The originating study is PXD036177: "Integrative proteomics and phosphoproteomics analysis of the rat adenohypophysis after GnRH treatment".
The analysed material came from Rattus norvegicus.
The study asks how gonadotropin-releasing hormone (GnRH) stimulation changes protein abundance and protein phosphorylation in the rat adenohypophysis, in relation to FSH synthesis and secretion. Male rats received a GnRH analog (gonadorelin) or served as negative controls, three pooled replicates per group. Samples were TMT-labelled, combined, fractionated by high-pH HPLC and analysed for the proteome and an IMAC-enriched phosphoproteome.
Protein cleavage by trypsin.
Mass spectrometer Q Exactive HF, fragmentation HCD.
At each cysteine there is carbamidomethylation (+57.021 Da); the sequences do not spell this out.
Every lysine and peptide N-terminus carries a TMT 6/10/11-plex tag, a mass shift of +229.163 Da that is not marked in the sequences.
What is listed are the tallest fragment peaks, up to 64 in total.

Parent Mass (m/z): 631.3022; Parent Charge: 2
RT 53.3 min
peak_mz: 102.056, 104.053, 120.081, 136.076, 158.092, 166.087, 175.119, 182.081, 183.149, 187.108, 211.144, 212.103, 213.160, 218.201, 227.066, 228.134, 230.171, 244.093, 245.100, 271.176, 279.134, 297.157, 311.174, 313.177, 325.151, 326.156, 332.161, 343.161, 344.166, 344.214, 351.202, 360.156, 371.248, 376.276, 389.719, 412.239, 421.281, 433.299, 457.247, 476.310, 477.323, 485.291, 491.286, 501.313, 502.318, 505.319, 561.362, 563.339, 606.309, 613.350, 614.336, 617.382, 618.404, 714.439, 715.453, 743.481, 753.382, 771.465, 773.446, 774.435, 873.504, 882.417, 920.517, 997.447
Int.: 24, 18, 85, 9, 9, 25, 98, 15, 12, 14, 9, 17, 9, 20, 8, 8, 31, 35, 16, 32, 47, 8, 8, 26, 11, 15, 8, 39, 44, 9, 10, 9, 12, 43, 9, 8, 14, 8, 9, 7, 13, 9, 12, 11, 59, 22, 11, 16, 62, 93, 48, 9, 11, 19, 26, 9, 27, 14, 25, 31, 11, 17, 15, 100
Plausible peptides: {"NFDFEDVF": "99%"}
Chemical formula: C57[13C]4H81N10[15N]O18
Error: +2.6 ppm
Share of listed intensity explained: 26%
Cleavages seen: 7 of 7
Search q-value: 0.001
Protein: NADH dehydrogenase [ubiquinone] 1 alpha subcomplex subunit 9, mitochondrial (Ndufa9, Q5BK63)
Location: 138-145
Observed mass: 1260.590 Da
Cleavage: one end was not made by the enzyme
Ions assigned:
immonium E	102.056
immonium F	120.081
y1	166.087
intact tag	230.171
b1	344.214
b2	491.286
b3	606.309
b4	753.382
b5	882.417
b6	997.447